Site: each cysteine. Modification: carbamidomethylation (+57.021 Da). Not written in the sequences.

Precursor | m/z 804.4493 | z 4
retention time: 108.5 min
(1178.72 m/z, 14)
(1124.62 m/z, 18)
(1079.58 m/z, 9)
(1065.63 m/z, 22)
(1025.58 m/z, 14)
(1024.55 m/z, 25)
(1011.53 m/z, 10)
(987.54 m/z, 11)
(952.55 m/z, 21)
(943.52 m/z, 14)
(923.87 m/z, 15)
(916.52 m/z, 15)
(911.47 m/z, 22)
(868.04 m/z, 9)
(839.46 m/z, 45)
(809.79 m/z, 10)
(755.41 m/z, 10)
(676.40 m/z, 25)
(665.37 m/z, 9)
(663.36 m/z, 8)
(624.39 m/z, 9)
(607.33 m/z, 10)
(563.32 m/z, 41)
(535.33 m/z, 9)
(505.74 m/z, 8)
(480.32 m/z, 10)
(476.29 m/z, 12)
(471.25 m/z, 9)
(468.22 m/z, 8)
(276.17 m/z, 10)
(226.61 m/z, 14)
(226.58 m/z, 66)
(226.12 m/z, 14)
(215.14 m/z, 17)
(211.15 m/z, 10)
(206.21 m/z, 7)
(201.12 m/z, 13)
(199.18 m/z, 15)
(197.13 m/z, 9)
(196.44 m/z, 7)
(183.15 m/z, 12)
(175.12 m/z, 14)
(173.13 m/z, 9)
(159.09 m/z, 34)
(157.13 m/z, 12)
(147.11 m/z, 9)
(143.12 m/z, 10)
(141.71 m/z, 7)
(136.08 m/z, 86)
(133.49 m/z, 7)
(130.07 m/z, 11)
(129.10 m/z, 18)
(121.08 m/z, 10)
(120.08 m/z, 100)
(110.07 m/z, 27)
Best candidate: LPPQVFDNLVNDSLQDQLLLLYLSSITR [0.90]
Modified residues: none | Molecular formula: C146H236N36O45 | Backbone bonds with an ion: 13 of 27 | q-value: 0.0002 | Residues whose order the peaks leave open: L1-P2, P3-V5, F6-N8, V10-L18, S25-I26
Peak annotations:
- imm(F), 120.08
- imm(Y), 136.08
- y(7), 839.46
- y(5), 563.32
- y(6), 676.40
- b(9), 1024.55
- y(9), 1065.63
- b(8), 911.47
- y(8), 952.55
- int(IT), 215.14
- y(10), 1178.72
- int(PQ), 226.12
- y(1), 175.12
- int(SL), 201.12
- a(2), 183.15
- y(4), 476.29
- b(2), 211.15
- y(2), 276.17
- int(SL-CO), 173.13
- b(5), 535.33
- int(IT-H2O), 197.13
- b(6)-NH3, 665.37

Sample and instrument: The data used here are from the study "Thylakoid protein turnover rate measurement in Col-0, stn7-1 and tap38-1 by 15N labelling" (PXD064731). The sample analysed here came from Arabidopsis thaliana. Experimental condition: strain: Col-0; genotype: wild type; treatment: 15N metabolic labelling. Enzyme used for proteolysis: trypsin. The fragmentation method was HCD, and the measurements were made on Orbitrap Exploris 240.